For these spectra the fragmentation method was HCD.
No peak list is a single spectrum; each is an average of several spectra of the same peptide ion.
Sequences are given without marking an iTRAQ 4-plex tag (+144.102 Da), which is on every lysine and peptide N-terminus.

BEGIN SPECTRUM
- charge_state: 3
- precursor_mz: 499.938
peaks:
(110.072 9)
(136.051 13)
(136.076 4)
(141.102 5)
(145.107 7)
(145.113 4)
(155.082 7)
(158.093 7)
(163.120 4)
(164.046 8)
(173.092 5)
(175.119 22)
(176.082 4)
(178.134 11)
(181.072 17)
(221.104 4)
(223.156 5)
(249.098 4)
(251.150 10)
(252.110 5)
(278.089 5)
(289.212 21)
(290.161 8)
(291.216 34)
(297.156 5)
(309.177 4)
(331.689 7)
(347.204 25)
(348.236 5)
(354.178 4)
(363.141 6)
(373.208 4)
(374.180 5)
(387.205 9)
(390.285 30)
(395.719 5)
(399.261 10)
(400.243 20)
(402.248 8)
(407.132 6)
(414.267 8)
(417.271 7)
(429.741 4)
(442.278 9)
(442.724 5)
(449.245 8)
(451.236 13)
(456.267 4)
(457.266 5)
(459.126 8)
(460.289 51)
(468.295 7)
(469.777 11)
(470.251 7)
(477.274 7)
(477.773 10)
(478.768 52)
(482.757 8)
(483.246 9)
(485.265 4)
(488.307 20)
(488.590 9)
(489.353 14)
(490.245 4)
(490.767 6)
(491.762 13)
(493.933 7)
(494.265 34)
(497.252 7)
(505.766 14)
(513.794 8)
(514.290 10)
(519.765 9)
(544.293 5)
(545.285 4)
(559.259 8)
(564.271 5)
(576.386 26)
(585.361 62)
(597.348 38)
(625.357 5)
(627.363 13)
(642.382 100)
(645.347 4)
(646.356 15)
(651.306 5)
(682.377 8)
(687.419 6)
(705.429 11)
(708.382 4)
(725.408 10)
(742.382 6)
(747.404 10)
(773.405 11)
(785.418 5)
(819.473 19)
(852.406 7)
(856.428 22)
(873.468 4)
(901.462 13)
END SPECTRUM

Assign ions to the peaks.
175.119 [y(1) +R]; 347.204 [y(3) +TA]; 460.289 [y(4) +I]; 597.348 [y(5) +H]; 725.408 [y(6) +Q]; 544.293 [b(3) +REN]; 645.347 [b(4) +T]; 773.405 [b(5) +Q]; 387.205 [b(5)++]; 901.462 [b(6) +Q]; 451.236 [b(6)++]; 519.765 [b(7)++ +H]; 158.093 [y(1)-NH3]; 442.278 [y(4)-H2O]; 708.382 [y(6)-NH3]; 442.724 [b(6)-NH3++]; 873.468 [a(6)]; 493.933 [prec-H2O+++]; 494.265 [prec-NH3+++]; 110.072 [imm(H)]; 145.107 [intact tag]

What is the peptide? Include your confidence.
RENTQQHITAR
Confidence: confident, 99%

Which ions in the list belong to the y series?
y1, y3, y4, y5 and y6.

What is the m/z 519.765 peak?
It is b(7)++ at m/z 519.765: the first 7 residues (RENTQQH), charge 2+.

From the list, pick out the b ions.
b3, b4, b5, b6 and b7.